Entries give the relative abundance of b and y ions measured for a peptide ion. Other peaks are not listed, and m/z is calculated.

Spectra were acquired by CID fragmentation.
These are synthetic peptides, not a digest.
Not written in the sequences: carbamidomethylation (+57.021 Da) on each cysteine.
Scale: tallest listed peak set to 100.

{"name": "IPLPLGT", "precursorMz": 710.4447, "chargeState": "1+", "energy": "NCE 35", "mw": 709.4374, "m_z": [211.1441, 324.2282, 387.2238, 421.2809, 500.3079, 534.3650, 591.3865, 597.3607], "I": [12, 8, 100, 9, 21, 18, 19, 19], "assignment": ["b2", "b3", "y4", "b4", "y5", "b5", "b6", "y6"]}

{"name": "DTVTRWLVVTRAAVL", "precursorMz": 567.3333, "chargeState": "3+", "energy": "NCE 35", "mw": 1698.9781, "m_z": [231.1703, 365.2345, 414.7687, 436.7349, 486.2691, 529.3456, 535.8033, 586.3271, 630.3933, 664.3777, 692.9248, 699.8962, 729.4617, 735.4148, 742.4590, 759.3784, 784.9490, 828.5302, 872.4625, 971.5309], "I": [7, 2, 1, 5, 12, 3, 9, 2, 5, 6, 2, 10, 7, 79, 5, 1, 100, 3, 2, 2], "assignment": ["y2", "y7^2", "y8^2", "b7^2", "b8^2", "y5", "b9^2", "b10^2", "y6", "b11^2", "y12^2", "b12^2", "y7", "b13^2", "y13^2", "b6", "b14^2", "y8", "b7", "b8"]}

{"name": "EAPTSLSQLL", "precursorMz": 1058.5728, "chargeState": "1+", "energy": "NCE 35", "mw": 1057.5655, "m_z": [399.1874, 460.2766, 486.2195, 573.3607, 599.3035, 660.3926, 686.3356, 814.3941, 858.4931, 927.4782, 929.5302], "I": [2, 2, 3, 2, 10, 7, 7, 29, 79, 100, 3], "assignment": ["b4", "y4", "b5", "y5", "b6", "y6", "b7", "b8", "y8", "b9", "y9"]}

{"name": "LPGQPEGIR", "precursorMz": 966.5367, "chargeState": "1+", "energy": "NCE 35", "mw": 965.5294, "m_z": [345.2245, 396.2242, 474.2671, 493.2769, 571.3198, 622.3195, 679.3409, 699.3784, 756.3999, 792.4250, 853.4526], "I": [19, 5, 2, 2, 12, 3, 7, 6, 100, 14, 6], "assignment": ["y3", "b4", "y4", "b5", "y5", "b6", "b7", "y6", "y7", "b8", "y8"]}

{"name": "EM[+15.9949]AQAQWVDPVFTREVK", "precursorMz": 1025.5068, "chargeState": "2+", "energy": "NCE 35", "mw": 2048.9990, "m_z": [632.3726, 675.2767, 779.4410, 851.9492, 861.3560, 878.5094, 887.4678, 902.9198, 952.4540, 960.4244, 975.5622, 1075.4513, 1090.5891, 1189.6576, 1375.7368, 1503.7954, 1574.8325, 1804.8323], "I": [3, 4, 5, 1, 5, 3, 6, 3, 4, 6, 100, 18, 10, 4, 6, 1, 1, 1], "assignment": ["y5", "b6", "y6", "y14^2", "b7", "y7", "y15^2", "b15^2", "b16^2", "b8", "y8", "b9", "y9", "y10", "y11", "y12", "y13", "b15"]}

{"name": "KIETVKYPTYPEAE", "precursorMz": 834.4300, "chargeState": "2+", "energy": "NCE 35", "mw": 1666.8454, "m_z": [371.2289, 472.2766, 571.3450, 699.4399, 770.3825, 1097.5150, 1196.5834, 1297.6311, 1426.6737, 1539.7577], "I": [4, 2, 26, 1, 2, 100, 11, 15, 16, 7], "assignment": ["b3", "b4", "b5", "b6", "y13^2", "y9", "y10", "y11", "y12", "y13"]}

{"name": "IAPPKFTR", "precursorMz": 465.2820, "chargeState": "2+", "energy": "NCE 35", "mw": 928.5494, "m_z": [185.1284, 373.2214, 408.7400, 648.3828, 745.4355], "I": [2, 100, 6, 2, 7], "assignment": ["b2", "y6^2", "y7^2", "y5", "y6"]}

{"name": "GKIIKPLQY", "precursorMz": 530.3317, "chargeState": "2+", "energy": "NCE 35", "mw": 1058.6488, "m_z": [182.0812, 186.1237, 270.6970, 299.2078, 310.1397, 412.2918, 423.2238, 437.7735, 439.7947, 501.8210, 520.2766, 540.3868, 637.4396, 648.3715, 750.5236, 761.4556, 874.5397, 878.5822], "I": [9, 36, 3, 32, 7, 72, 2, 1, 36, 4, 38, 22, 2, 48, 23, 82, 100, 24], "assignment": ["y1", "b2", "b5^2", "b3", "y2", "b4", "y3", "y7^2", "b8^2", "y8^2", "y4", "b5", "b6", "y5", "b7", "y6", "y7", "b8"]}

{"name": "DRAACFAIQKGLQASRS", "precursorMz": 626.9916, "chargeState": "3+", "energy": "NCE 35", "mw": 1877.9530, "m_z": [262.1510, 349.1830, 361.1580, 396.6765, 414.2096, 420.2201, 423.7432, 453.2185, 487.7725, 517.2478, 544.3146, 548.2787, 574.2402, 579.8331, 581.2953, 609.8060, 653.3673, 661.3628, 666.3481, 718.3842, 721.3086, 730.3774, 733.3826, 765.8959, 768.9012, 792.3458, 804.4197, 809.4119, 846.4792, 887.4625, 905.4298, 974.5378, 1033.4884, 1087.6218, 1161.5834], "I": [1, 4, 3, 8, 3, 12, 10, 3, 3, 2, 6, 19, 10, 3, 2, 13, 3, 15, 6, 100, 13, 3, 3, 3, 2, 38, 9, 2, 31, 2, 36, 14, 30, 2, 2], "assignment": ["y2", "y3", "b6^2", "b7^2", "b4", "y4", "y8^2", "b8^2", "y9^2", "b9^2", "y10^2", "y5", "b5", "y11^2", "b10^2", "b11^2", "y12^2", "y6", "b12^2", "y7", "b6", "b13^2", "y13^2", "b14^2", "y14^2", "b7", "y15^2", "b15^2", "y8", "b16^2", "b8", "y9", "b9", "y10", "b10"]}

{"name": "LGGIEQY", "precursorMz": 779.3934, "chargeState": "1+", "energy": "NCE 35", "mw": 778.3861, "m_z": [228.1343, 310.1397, 341.2183, 439.1823, 470.2609, 552.2664, 598.3195, 609.2878, 666.3093], "I": [1, 9, 6, 15, 24, 9, 100, 7, 4], "assignment": ["b3", "y2", "b4", "y3", "b5", "y4", "b6", "y5", "y6"]}

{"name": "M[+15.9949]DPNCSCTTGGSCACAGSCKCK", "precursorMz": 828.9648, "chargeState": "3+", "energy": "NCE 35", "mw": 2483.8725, "m_z": [263.0696, 601.2327, 634.1960, 644.7487, 673.2594, 682.3011, 701.7701, 721.2280, 739.3226, 752.2940, 802.8178, 810.3597, 882.8331, 926.3492, 970.3903, 982.3063, 1006.3645, 1063.3860, 1083.3540, 1111.9124, 1169.4258, 1197.3970, 1284.4290, 1444.4596], "I": [2, 1, 4, 3, 4, 3, 6, 4, 5, 7, 12, 12, 8, 22, 3, 1, 7, 8, 2, 100, 6, 5, 1, 2], "assignment": ["b2", "y10^2", "b5", "y11^2", "y12^2", "y5", "y13^2", "b6", "y6", "y14^2", "y15^2", "y7", "y16^2", "y17^2", "y8", "b8", "y18^2", "y19^2", "b9", "y20^2", "y21^2", "b11", "b12", "b13"]}

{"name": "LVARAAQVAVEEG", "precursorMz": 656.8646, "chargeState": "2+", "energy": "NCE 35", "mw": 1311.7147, "m_z": [205.0819, 213.1598, 334.1245, 405.2532, 433.1929, 440.2980, 490.3060, 504.2300, 511.3351, 550.7884, 554.8273, 582.3722, 603.2985, 619.3486, 710.4308, 731.3570, 802.3941, 809.4992, 880.5363, 979.6047, 1100.5695, 1108.6473], "I": [3, 2, 19, 2, 13, 15, 35, 20, 3, 1, 70, 10, 14, 55, 21, 6, 1, 57, 47, 100, 2, 30], "assignment": ["y2", "b2", "y3", "b8^2", "y4", "b4", "b10^2", "y5", "b5", "y11^2", "b11^2", "b6", "y6", "b12^2", "b7", "y7", "y8", "b8", "b9", "b10", "y11", "b11"]}